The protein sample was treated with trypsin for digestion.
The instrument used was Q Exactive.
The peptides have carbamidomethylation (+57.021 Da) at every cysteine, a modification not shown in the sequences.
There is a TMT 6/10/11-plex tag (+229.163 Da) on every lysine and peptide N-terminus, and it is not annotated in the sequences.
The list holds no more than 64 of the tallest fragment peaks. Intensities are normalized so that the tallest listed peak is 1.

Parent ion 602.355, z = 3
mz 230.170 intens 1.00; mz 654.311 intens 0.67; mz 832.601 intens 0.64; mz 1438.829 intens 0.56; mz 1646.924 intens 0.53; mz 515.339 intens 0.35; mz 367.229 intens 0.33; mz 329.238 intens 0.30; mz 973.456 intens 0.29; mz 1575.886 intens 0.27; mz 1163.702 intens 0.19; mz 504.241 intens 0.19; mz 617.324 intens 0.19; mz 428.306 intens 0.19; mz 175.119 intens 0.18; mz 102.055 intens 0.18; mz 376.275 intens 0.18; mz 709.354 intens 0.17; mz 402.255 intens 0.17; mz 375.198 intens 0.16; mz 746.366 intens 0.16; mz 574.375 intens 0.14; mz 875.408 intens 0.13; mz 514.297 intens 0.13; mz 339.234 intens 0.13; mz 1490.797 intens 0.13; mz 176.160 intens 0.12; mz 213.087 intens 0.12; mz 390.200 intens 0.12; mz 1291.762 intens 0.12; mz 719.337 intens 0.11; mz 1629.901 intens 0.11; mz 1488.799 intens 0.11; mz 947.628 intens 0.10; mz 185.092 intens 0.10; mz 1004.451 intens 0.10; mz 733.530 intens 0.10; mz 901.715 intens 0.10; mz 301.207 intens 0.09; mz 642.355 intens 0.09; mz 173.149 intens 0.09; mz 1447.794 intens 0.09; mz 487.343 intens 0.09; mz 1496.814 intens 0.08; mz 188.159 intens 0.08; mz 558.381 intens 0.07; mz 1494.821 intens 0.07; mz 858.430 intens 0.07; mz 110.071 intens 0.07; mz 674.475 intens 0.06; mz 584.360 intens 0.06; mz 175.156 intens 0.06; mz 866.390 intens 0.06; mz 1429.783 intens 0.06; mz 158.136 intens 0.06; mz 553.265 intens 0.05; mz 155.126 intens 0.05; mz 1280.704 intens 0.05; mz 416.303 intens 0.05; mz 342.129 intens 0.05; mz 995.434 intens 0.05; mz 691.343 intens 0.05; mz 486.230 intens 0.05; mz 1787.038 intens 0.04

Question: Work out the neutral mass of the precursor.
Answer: Result 1804.043 Da; calc: (m/z − 1.00728) × 3.

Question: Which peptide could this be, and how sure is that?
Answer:
1. HFQSEDVKK [0.99]

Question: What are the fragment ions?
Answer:
m/z 376.275: y1
m/z 733.530: y2
m/z 832.601: y3
m/z 947.628: y4
m/z 1163.702: y6
m/z 1291.762: y7
m/z 1438.829: y8
m/z 367.229: b1
m/z 514.297: b2
m/z 642.355: b3
m/z 858.430: b5
m/z 973.456: b6
m/z 1429.783: b8
m/z 339.234: a1
m/z 102.055: immonium E
m/z 110.071: immonium H
m/z 230.170: intact tag

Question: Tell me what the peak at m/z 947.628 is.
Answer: The ion y4 accounts for m/z 947.628: the last 4 residues (DVKK), charge 1+.